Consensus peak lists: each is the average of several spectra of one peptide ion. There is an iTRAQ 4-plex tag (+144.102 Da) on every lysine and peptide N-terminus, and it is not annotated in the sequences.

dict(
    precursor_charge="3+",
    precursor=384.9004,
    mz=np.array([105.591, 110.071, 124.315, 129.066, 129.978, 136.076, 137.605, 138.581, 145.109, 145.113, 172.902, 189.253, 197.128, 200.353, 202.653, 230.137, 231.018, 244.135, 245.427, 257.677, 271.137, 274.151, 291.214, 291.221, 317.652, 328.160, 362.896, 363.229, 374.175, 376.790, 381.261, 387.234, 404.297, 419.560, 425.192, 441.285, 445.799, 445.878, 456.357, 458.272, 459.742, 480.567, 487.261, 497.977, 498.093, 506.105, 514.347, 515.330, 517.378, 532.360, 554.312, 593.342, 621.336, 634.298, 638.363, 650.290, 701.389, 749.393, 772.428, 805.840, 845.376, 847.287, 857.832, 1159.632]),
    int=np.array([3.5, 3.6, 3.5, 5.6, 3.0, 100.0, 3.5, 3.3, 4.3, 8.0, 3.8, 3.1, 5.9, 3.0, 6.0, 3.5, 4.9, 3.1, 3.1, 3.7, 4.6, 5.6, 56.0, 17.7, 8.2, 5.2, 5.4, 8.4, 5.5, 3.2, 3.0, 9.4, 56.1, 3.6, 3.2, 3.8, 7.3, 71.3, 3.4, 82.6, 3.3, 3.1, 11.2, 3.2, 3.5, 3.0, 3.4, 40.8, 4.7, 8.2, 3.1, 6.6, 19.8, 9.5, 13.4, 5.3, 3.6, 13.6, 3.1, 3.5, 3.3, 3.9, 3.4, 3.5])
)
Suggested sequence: ELAYQIK (very high, 99%)
Modifications: only the fixed ones | Theoretical neutral mass: 1151.6794 Da | Cleavages seen: 6 of 6
Identified fragments:
291.214  y1 +K
404.297  y2 +I
202.653  y2++
532.360  y3 +Q
274.151  b1 +E
387.234  b2 +L
458.272  b3 +A
621.336  b4 +Y
749.393  b5 +Q
514.347  y3-H2O
515.330  y3-NH3
593.342  a4
136.076  immonium Y
145.109  tag ion

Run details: Source organism: Plasmodium falciparum. Note that fragmentation was by HCD.